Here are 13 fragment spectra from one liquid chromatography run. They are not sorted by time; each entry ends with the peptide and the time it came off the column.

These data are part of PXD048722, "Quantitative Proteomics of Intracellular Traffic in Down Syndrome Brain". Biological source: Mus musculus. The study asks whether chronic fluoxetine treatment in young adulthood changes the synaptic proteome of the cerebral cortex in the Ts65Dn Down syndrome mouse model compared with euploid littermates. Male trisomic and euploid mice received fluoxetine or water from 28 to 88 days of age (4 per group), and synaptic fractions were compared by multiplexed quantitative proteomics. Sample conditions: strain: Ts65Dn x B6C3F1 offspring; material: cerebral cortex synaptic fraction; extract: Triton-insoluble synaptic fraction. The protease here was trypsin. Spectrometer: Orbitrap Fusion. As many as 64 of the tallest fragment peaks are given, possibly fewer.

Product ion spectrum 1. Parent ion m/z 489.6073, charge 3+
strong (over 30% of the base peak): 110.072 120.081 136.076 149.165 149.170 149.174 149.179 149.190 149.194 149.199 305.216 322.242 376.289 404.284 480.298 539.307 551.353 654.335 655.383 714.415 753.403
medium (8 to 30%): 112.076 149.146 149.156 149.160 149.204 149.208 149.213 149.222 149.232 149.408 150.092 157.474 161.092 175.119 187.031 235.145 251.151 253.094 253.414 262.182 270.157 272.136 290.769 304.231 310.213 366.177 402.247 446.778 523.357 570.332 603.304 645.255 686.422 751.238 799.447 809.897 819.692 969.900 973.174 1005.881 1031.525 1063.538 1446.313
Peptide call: (+304.21)-VFYVDHINR (99%)
Ion assignments:
175.12	y(1)
402.25	y(3)
539.31	y(4)
270.16	y(4)^2
654.34	y(5)
753.40	y(6)
1063.54	y(8)
404.28	b(1)
551.35	b(2)
714.42	b(3)
272.14	y(2)-NH3
376.29	a(1)
523.36	a(2)
686.42	a(3)
366.18	DHI internal
110.07	Imm-H
120.08	Imm-F
136.08	Imm-Y
305.22	cleaved tag
Retention time: 102.9 min

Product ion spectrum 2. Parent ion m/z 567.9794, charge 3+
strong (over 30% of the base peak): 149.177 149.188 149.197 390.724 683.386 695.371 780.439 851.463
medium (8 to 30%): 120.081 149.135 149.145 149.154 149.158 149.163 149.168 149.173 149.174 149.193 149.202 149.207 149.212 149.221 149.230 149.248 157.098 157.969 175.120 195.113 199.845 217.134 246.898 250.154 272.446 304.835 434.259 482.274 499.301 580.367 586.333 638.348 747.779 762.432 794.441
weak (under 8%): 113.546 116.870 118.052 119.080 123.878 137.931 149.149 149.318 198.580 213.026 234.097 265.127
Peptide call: (+304.21)-EFGGVGAPPSPGVAR (99%)
Ion assignments:
175.12	y(1)
499.30	y(5)
250.15	y(5)^2
586.33	y(6)
683.39	y(7)
780.44	y(8)
390.72	y(8)^2
434.26	b(1)
638.35	b(3)
695.37	b(4)
794.44	b(5)
851.46	b(6)
482.27	y(5)-NH3
762.43	y(8)-H2O
157.10	GV internal
195.11	PP internal
120.08	Imm-F
Retention time: 103.5 min

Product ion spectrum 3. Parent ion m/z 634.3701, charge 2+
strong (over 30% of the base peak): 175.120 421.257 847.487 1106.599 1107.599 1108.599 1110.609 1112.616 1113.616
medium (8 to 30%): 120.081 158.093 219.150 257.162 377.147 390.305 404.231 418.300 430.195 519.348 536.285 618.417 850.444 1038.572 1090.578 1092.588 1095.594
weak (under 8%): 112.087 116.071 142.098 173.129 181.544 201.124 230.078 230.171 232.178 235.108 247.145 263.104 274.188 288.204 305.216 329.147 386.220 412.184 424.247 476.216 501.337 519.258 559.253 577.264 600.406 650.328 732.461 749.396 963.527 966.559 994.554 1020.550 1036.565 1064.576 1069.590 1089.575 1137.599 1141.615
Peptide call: (+304.21)-LTVNDFVR (99%)
Ion assignments:
175.12	y(1)
274.19	y(2)
421.26	y(3)
536.29	y(4)
650.33	y(5)
749.40	y(6)
850.44	y(7)
418.30	b(1)
519.35	b(2)
618.42	b(3)
732.46	b(4)
847.49	b(5)
994.55	b(6)
158.09	y(1)-NH3
257.16	y(2)-NH3
404.23	y(3)-NH3
519.26	y(4)-NH3
501.34	b(2)-H2O
600.41	b(3)-H2O
390.31	a(1)
966.56	a(6)
173.13	TV-CO internal
201.12	TV internal
219.15	FV-CO internal
230.08	ND internal
235.11	DF-CO internal
247.15	FV internal
263.10	DF internal
329.15	VND internal
377.15	NDF internal
430.20	TVND internal
476.22	VNDF internal
112.09	Imm-R-NH3
120.08	Imm-F
305.22	cleaved tag
Retention time: 135.9 min

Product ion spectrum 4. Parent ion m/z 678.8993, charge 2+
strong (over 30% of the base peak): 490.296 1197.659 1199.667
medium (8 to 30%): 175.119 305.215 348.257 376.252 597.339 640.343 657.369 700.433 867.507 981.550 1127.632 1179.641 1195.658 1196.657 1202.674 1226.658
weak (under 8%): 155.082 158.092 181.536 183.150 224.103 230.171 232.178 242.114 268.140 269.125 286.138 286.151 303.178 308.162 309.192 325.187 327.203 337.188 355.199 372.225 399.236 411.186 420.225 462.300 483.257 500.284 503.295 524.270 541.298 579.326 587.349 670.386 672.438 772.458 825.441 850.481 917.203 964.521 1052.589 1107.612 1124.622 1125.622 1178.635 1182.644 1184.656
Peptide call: (+304.21)-ANPLPGSLQR (99%)
Ion assignments:
175.12	y(1)
303.18	y(2)
503.30	y(4)
657.37	y(6)
867.51	y(8)
981.55	y(9)
376.25	b(1)
490.30	b(2)
587.35	b(3)
700.43	b(4)
158.09	y(1)-NH3
286.15	y(2)-NH3
399.24	y(3)-NH3
640.34	y(6)-NH3
850.48	y(8)-NH3
964.52	y(9)-NH3
348.26	a(1)
462.30	a(2)
672.44	a(4)
670.39	precursor-NH3^2
224.10	PGS-H2O internal
242.11	PGS internal
325.19	NPL internal
355.20	LPGS internal
483.26	PGSLQ internal
305.22	cleaved tag
Retention time: 86.9 min

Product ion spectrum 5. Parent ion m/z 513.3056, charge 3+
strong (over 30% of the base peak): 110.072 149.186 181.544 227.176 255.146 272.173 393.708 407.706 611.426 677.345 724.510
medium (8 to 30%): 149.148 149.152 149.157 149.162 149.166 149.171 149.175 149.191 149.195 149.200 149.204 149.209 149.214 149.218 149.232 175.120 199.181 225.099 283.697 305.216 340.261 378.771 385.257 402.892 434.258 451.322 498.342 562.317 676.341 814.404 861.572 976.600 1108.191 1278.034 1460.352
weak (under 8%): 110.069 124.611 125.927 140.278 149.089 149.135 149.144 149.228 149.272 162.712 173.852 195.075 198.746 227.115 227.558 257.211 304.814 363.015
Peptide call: (+304.21)-EQDHIIIIPR (99%)
Ion assignments:
175.12	y(1)
272.17	y(2)
385.26	y(3)
498.34	y(4)
611.43	y(5)
724.51	y(6)
861.57	y(7)
976.60	y(8)
434.26	b(1)
562.32	b(2)
677.35	b(3)
814.40	b(4)
407.71	b(4)^2
255.15	y(2)-NH3
199.18	II-CO internal
227.18	II internal
340.26	III internal
110.07	Imm-H
305.22	cleaved tag
Retention time: 104.2 min

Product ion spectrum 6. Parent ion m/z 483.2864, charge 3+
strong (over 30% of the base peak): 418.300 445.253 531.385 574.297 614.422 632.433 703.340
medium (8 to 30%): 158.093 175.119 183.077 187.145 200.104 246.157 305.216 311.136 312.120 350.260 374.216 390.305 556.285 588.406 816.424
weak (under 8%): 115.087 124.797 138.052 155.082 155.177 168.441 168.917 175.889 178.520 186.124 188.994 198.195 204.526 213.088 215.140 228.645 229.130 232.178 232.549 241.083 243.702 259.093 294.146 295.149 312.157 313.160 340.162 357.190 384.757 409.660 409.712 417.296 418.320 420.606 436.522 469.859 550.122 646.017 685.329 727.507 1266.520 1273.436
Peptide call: (+304.21)-LLTLEEAQAR (99%)
Ion assignments:
175.12	y(1)
246.16	y(2)
374.22	y(3)
445.25	y(4)
574.30	y(5)
703.34	y(6)
816.42	y(7)
418.30	b(1)
531.39	b(2)
632.43	b(3)
158.09	y(1)-NH3
229.13	y(2)-NH3
357.19	y(3)-NH3
556.29	y(5)-H2O
685.33	y(6)-H2O
614.42	b(3)-H2O
727.51	b(4)-H2O
390.31	a(1)
187.15	LT-CO internal
200.10	AQ internal
215.14	LT internal
241.08	EE-H2O internal
259.09	EE internal
305.22	cleaved tag
Retention time: 134.4 min

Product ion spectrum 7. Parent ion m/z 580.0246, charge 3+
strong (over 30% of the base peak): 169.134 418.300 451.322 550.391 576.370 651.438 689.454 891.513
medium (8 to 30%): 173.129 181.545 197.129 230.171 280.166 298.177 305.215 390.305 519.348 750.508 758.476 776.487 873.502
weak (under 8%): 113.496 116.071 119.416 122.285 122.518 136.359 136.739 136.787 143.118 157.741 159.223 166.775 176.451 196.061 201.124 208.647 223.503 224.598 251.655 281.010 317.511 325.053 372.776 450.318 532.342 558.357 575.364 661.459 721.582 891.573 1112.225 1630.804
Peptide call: (+304.21)-LTGISDPVTVK(+304.21) (99%)
Ion assignments:
451.32	y(1)
550.39	y(2)
651.44	y(3)
750.51	y(4)
418.30	b(1)
519.35	b(2)
576.37	b(3)
689.45	b(4)
776.49	b(5)
891.51	b(6)
558.36	b(3)-H2O
758.48	b(5)-H2O
873.50	b(6)-H2O
390.31	a(1)
661.46	a(4)
169.13	PV-CO internal
173.13	IS-CO internal
197.13	PV internal
201.12	IS internal
280.17	PVT-H2O internal
298.18	PVT internal
305.22	cleaved tag
Retention time: 141.6 min

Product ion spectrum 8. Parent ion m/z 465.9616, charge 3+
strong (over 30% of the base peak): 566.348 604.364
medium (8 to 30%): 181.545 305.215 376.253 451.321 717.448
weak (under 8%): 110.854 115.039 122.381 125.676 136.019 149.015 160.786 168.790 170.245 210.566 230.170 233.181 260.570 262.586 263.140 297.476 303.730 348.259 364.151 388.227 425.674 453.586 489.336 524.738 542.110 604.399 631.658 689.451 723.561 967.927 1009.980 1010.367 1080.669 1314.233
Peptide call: (+304.21)-ALDLLDK(+304.21) (95%)
Ion assignments:
451.32	y(1)
566.35	y(2)
376.25	b(1)
489.34	b(2)
604.36	b(3)
717.45	b(4)
348.26	a(1)
689.45	a(4)
305.22	cleaved tag
Retention time: 154.8 min

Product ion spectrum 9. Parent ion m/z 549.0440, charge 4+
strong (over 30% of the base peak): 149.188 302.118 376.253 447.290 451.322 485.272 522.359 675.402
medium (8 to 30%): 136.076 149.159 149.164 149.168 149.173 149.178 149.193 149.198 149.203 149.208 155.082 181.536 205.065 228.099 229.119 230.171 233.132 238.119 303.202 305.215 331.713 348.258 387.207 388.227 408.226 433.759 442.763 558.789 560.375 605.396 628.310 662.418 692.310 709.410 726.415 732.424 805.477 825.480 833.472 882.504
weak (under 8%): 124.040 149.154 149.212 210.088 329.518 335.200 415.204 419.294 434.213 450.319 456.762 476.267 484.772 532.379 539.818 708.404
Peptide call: (+304.21)-AALDGTPGM(+15.99)IGYGM(+15.99)AK(+304.21) (98%)
Ion assignments:
451.32	y(1)
522.36	y(2)
335.20	y(3)^2
726.42	y(4)
376.25	b(1)
447.29	b(2)
560.38	b(3)
675.40	b(4)
732.42	b(5)
833.47	b(6)
605.40	y(3)-CH4SO
303.20	y(3)-CH4SO^2
662.42	y(4)-CH4SO
708.40	y(4)-H2O
825.48	y(5)-CH4SO
882.50	y(6)-CH4SO
348.26	a(1)
419.29	a(2)
532.38	a(3)
805.48	a(6)
155.08	PG internal
205.07	GM(+15.99) internal
229.12	LD internal
302.12	PGM(+15.99) internal
415.20	PGM(+15.99)I internal
136.08	Imm-Y
305.22	cleaved tag
Retention time: 115.4 min

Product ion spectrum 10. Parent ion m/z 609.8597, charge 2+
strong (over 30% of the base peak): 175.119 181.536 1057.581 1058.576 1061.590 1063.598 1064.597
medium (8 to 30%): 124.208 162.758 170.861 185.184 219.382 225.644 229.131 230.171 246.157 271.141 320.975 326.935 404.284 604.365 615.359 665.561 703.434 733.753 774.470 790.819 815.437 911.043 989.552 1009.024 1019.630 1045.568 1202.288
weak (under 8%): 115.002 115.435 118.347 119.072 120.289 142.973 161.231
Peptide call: (+304.21)-VAEVAAQAR (99%)
Ion assignments:
175.12	y(1)
246.16	y(2)
615.36	y(6)
815.44	y(8)
404.28	b(1)
604.37	b(3)
703.43	b(4)
774.47	b(5)
229.13	y(2)-NH3
271.14	AAQ internal
Retention time: 67.9 min

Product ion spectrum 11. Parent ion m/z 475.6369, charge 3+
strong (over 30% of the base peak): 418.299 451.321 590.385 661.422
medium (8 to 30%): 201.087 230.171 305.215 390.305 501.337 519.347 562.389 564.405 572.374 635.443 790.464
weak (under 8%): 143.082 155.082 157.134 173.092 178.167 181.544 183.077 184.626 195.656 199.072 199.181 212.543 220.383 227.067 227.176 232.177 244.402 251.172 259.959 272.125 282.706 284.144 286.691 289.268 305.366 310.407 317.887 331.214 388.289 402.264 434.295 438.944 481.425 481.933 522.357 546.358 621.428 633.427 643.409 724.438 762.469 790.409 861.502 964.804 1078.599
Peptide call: (+304.21)-ITAAEALK(+304.21) (99%)
Ion assignments:
451.32	y(1)
564.41	y(2)
282.71	y(2)^2
635.44	y(3)
418.30	b(1)
519.35	b(2)
590.39	b(3)
661.42	b(4)
790.46	b(5)
861.50	b(6)
434.30	y(1)-NH3
501.34	b(2)-H2O
572.37	b(3)-H2O
643.41	b(4)-H2O
390.31	a(1)
562.39	a(3)
633.43	a(4)
762.47	a(5)
143.08	AA internal
155.08	TA-H2O internal
173.09	TA internal
183.08	AE-H2O internal
201.09	AE internal
272.13	AAE internal
305.22	cleaved tag
Retention time: 121.7 min

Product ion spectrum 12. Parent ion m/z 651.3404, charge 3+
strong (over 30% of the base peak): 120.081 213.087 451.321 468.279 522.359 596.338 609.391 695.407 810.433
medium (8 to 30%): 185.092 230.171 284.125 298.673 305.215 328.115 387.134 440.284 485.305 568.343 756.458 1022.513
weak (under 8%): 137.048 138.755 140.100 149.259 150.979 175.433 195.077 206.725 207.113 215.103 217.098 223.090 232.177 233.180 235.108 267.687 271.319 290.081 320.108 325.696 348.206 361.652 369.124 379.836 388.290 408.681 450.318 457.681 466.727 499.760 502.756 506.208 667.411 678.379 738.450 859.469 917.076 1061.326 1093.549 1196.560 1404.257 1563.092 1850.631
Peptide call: (+304.21)-YQVDPDACFSAK(+304.21) (99%)
Ion assignments:
451.32	y(1)
522.36	y(2)
609.39	y(3)
756.46	y(4)
859.47	y(5)
468.28	b(1)
596.34	b(2)
695.41	b(3)
810.43	b(4)
1022.51	b(6)
1093.55	b(7)
1196.56	b(8)
738.45	y(4)-H2O
678.38	b(3)-NH3
440.28	a(1)
568.34	a(2)
667.41	a(3)
185.09	DP-CO internal
207.11	FS-CO internal
213.09	DP internal
215.10	VD internal
217.10	FS-H2O internal
235.11	FS internal
284.13	PDA internal
290.08	DAC internal
328.12	DPD internal
387.13	PDAC internal
120.08	Imm-F
305.22	cleaved tag
Retention time: 136.3 min

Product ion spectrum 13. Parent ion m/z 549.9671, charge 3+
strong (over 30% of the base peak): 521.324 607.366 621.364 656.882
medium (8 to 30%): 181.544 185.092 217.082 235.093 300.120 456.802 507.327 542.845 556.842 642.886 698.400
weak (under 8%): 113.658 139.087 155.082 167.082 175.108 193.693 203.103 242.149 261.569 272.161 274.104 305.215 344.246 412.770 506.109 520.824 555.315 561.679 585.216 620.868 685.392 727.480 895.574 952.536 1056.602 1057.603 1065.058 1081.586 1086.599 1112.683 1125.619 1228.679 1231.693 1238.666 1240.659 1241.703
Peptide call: (+304.21)-LIRGPAEAEATTD (99%)
Ion assignments:
235.09	y(2)
344.25	b(3)^2
456.80	b(6)^2
521.32	b(7)^2
1112.68	b(8)
556.84	b(8)^2
621.36	b(9)^2
656.88	b(10)^2
217.08	y(2)-H2O
727.48	b(4)-NH3
412.77	b(5)-NH3^2
895.57	b(6)-NH3
698.40	b(11)-H2O^2
155.08	GP internal
175.11	TT-CO internal
185.09	TT-H2O internal
203.10	TT internal
305.22	cleaved tag
Retention time: 91.4 min